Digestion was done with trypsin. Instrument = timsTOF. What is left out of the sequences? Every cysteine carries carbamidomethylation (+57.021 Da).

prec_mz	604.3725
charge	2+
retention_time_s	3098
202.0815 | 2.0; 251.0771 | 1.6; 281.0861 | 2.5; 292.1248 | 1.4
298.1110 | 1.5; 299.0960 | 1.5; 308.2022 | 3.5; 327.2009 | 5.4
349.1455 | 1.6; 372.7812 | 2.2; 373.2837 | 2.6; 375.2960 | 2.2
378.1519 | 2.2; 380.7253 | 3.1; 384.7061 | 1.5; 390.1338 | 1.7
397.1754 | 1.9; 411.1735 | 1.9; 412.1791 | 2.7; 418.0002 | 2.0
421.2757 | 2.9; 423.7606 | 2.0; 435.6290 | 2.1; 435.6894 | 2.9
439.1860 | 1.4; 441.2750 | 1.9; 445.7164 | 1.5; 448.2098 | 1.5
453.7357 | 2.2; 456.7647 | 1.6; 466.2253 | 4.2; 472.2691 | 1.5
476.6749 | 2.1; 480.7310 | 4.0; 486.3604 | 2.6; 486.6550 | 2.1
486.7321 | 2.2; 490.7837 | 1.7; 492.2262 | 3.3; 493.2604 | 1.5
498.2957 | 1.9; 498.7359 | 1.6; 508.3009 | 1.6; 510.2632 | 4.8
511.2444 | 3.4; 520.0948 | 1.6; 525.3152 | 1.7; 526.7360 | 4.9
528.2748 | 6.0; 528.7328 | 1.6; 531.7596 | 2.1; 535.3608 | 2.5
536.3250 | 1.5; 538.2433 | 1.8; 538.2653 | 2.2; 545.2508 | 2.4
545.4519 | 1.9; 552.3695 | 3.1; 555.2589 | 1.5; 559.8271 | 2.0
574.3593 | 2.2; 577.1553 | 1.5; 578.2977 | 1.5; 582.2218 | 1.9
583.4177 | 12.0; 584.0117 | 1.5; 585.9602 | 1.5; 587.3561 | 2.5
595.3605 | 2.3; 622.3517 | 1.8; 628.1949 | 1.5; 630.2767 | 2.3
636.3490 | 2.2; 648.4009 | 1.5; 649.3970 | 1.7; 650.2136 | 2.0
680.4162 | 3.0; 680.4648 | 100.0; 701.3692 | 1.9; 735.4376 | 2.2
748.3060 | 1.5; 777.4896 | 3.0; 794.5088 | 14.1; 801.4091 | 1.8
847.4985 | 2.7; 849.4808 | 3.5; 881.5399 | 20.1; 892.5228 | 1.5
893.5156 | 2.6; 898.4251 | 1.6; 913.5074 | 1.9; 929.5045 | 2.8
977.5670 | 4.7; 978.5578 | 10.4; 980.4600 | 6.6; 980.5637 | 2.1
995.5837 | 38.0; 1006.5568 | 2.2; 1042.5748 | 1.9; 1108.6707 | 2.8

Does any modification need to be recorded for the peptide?
The answer is no.

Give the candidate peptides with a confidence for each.
VLNSNPPLIIK, probability 99%

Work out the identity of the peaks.
680.46 -> y(6), 995.58 -> y(9), 881.54 -> y(8), 794.51 -> y(7), 583.42 -> y(5), 978.56 -> y(9)-NH3, 528.27 -> b(5), 327.20 -> b(3), 510.26 -> b(5)-H2O, 977.57 -> y(9)-H2O, 511.24 -> b(5)-NH3, 777.49 -> y(7)-NH3, 421.28 -> int PPLI, 1108.67 -> y(10), 373.28 -> y(3), 486.36 -> y(4), 595.36 -> precursor-H2O²⁺, 202.08 -> int NS, 498.30 -> y(9)²⁺, 441.28 -> y(8)²⁺